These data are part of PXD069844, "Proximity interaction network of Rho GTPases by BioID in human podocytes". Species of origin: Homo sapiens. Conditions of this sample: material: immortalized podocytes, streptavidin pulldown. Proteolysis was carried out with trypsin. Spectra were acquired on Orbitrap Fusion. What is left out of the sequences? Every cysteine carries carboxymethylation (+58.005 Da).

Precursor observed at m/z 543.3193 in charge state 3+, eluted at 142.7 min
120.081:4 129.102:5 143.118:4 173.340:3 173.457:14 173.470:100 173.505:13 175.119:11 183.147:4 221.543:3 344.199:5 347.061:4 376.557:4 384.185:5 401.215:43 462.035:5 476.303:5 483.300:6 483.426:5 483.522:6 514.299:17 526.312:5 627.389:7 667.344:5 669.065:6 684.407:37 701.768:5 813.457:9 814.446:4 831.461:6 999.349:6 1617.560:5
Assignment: LPVFSSLSLGLLPER
Est. probability: 90%
Modifications: none
Formula: C76H126N18O21
Precursor error: +1.0 ppm
Bond coverage: 6 of 14
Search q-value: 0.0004
Protein match: Protein FAM171A1 (FAM171A1, Q5VUB5)
Protein positions: 107-121
Species: Homo sapiens
Precursor neutral mass: 1626.936 Da
Order not fixed by the main ion series: L1-S8, P13-E14
Peak labels: 120.08 is imm. F, 175.12 is y1, 183.15 is a2, 344.20 is int. PVF, 384.19 is y3-NH3, 401.22 is y3, 514.30 is y4, 627.39 is y5, 684.41 is y6, 813.46 is b8-H2O, 831.46 is b8